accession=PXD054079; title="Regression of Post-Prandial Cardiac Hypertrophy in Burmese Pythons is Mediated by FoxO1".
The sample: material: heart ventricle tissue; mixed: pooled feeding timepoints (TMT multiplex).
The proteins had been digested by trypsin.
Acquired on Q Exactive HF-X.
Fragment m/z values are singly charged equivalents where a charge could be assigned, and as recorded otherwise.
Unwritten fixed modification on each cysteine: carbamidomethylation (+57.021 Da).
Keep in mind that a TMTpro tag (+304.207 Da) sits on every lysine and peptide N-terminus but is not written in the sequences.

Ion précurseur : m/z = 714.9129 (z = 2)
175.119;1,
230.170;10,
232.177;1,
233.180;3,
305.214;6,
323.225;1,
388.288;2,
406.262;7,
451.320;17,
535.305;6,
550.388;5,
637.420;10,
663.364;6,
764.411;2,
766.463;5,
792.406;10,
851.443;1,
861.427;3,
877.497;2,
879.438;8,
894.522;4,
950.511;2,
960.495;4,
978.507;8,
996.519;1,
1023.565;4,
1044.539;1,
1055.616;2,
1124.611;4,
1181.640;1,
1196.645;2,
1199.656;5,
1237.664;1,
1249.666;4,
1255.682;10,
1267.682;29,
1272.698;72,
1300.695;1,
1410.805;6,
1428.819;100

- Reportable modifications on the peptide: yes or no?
  No, there is none to report.

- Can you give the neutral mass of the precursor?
  1427.811 Da, where the mass equals 2 times (m/z − 1.00728).

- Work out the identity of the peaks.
  y1 +K 451.32, y2 +V 550.39, y3 +S 637.42, y4 +E 766.46, y5 +Q 894.52, y6 +E 1023.57, b1 +T 406.26, b2 +E 535.31, b3 +Q 663.36, b4 +E 792.41, b5 +S 879.44, b6 +V 978.51, y5-NH3 877.50, b5-H2O 861.43, b6-H2O 960.50, a4 764.41, a5 851.44, a6 950.51, p 1428.82, intact tag 305.21

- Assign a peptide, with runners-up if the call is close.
  TEQESVK - 0.99

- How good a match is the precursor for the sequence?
  Calculated m/z 714.9131 implies an error of -0.3 ppm.

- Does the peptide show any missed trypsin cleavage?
  No missed sites.

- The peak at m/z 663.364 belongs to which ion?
  Peak m/z 663.364 -> b3: the first 3 residues (TEQ), charge 1+.

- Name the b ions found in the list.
  b1, b2, b3, b4, b5 and b6.